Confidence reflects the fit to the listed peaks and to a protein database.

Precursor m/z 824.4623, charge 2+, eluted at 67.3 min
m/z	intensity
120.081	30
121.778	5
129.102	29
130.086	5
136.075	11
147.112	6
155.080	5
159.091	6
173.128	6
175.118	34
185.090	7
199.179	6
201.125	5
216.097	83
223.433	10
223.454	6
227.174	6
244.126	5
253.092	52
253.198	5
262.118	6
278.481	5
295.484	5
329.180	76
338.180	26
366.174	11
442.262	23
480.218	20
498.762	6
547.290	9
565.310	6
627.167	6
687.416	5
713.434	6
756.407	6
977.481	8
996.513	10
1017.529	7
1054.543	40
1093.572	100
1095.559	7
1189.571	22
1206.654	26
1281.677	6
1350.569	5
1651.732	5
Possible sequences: {"SQLILPPPIHVDYR": 0.99}
Modifications: none | Intensity explained: 54% | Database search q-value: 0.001 | From protein: General transcription factor IIH subunit 3 (Gtf2h3, Q8VD76) | Species: Mus musculus | Order taken from the database: S1-Q2, P7-D12
Peak labels:
136.075 imm(Y)
175.118 y1
199.179 internal-LI-28
216.097 b2
227.174 internal-LI
329.180 b3
338.180 y2
442.262 b4
498.762 y8^2+
547.290 y9^2+
996.513 y8
1093.572 y9
1206.654 y10

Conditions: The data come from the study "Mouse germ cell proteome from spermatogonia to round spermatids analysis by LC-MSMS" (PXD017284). Taxon: Mus musculus. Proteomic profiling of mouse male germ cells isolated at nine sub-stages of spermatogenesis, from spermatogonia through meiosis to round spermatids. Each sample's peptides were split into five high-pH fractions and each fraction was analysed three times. Experimental condition: material: male germ cells; fraction: fraction 4. The protease used was trypsin. The spectra come from Q Exactive HF, and fragmentation was by HCD.